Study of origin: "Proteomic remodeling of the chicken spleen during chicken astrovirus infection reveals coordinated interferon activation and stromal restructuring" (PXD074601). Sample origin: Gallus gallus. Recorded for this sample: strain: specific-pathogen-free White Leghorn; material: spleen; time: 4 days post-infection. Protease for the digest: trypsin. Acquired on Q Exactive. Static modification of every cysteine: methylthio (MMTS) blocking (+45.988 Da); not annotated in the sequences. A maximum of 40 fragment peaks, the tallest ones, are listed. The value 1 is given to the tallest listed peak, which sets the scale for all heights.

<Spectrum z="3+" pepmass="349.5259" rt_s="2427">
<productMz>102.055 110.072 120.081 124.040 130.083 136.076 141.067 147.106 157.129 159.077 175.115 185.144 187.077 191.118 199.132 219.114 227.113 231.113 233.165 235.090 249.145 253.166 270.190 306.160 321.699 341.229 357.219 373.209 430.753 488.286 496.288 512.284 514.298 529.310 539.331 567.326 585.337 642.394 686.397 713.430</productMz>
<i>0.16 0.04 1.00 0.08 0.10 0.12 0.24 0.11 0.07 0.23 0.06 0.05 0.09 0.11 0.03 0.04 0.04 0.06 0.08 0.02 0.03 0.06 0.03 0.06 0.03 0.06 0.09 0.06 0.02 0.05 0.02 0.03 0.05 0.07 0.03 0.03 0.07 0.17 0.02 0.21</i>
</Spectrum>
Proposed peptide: GEFAIRPEK
Certainty: very strong, 99%
Other contenders: none close
Mods: none
Backbone bonds with an ion: 5 of 8
Protein's organism: Gallus gallus
Neutral mass: 1045.556 Da
Marked peaks: {"imm. E": 102.055, "imm. F": 120.081, "a2": 159.077, "int. FA-CO": 191.118, "int. FA": 219.114, "int. IR": 270.190, "y5++": 321.699, "int. AIR": 341.229, "y6++": 357.219, "y3": 373.209, "y7++": 430.753, "int. IRPE": 496.288, "y4-NH3": 512.284, "y4": 529.310, "y5": 642.394, "y6": 713.430}